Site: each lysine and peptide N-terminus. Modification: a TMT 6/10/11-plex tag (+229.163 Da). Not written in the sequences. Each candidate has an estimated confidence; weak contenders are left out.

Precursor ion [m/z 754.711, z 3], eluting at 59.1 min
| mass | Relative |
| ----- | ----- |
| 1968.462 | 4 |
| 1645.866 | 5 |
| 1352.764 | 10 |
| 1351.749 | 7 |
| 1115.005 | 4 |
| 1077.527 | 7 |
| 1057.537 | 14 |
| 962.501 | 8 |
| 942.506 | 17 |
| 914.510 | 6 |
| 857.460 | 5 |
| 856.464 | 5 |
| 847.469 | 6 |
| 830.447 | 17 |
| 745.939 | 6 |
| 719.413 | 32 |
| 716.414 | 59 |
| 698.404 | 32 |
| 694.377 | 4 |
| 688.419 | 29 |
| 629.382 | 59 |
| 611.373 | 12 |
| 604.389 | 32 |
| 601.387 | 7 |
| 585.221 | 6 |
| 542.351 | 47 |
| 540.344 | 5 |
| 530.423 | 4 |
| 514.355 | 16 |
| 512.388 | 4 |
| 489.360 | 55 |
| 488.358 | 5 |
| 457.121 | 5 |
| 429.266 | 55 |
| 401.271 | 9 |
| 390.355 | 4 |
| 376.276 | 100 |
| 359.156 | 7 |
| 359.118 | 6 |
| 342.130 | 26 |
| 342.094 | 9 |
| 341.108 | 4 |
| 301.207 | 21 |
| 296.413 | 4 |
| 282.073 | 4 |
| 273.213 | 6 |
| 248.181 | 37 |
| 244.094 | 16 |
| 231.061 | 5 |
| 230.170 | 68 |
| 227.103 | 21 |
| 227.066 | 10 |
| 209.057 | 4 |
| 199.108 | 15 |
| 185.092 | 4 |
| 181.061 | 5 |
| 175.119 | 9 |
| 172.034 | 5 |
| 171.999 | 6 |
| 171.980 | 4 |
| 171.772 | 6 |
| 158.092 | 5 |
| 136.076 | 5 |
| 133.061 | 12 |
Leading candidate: AQLSSPEDQDDQDDIK
Match probability: 99%
Other contenders: none close
Modifications: only the fixed ones
Explained intensity: 79%
Bonds covered: 14 of 15
Precursor neutral mass: 2261.111 Da
Order not shown by the fragments: P6-E7
Ion assignments: SP internal (185.09), PE-CO internal (199.11), PE internal (227.10), intact tag (230.17), DD internal (231.06), DQ internal (244.09), a1 (273.21), b1 (301.21), PED internal (342.13), DQD internal (359.12), y1 (376.28), a2 (401.27), b2 (429.27), y2 (489.36), a3 (514.36), b3 (542.35), a4 (601.39), y3 (604.39), b4-H2O (611.37), b4 (629.38), a5 (688.42), b5-H2O (698.40), b5 (716.41), y4 (719.41), y5-NH3 (830.45), y5 (847.47), a7 (914.51), b7 (942.51), y6 (962.50), b8 (1057.54), y7 (1077.53)

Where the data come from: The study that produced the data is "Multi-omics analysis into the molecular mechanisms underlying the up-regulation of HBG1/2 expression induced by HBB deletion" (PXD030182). Species: Homo sapiens. The study asks how homozygous knockout of HBB in the human erythroid progenitor cell line HUDEP2 leads to up-regulation of HBG1/2 (fetal globin). Wild-type and HBB-knockout cells (three biological replicates each) were compared by ATAC-seq, RNA-seq, TMT-labelled proteomics and TiO2-enriched phosphoproteomics. Conditions of this sample: strain: HUDEP2; material: cells; mixed conditions: wild type and HBB knockout. Proteolysis was carried out with trypsin. Run on LTQ Orbitrap, fragmented with HCD.